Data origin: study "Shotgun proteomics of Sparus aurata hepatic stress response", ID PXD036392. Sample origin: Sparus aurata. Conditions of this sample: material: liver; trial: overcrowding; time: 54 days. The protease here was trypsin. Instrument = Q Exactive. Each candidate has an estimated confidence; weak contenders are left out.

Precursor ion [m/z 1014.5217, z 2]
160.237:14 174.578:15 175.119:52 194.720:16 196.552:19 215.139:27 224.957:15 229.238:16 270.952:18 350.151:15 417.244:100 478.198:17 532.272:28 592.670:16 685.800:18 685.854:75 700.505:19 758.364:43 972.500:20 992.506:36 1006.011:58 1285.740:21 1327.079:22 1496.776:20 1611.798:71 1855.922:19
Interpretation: ITITNDQNRLTPEDIER (probable, 90%)
Mods: none; Formula: C84H142N26O32; Theoretical neutral mass: 2027.0283 Da; Error: +0.2 ppm; Share of listed intensity explained: 63%; Backbone bonds with an ion: 7 of 16; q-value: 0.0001; Protein: Endoplasmic reticulum chaperone BIP (HSPA5, A0A671V0X6); Protein positions: 530-546
What each peak is: 175.119 is y1, 215.139 is b2, 417.244 is y3, 532.272 is y4, 685.854 is y11^2, 758.364 is y6, 972.500 is y8, 1006.011 is precursor-NH3^2, 1496.776 is b13, 1611.798 is b14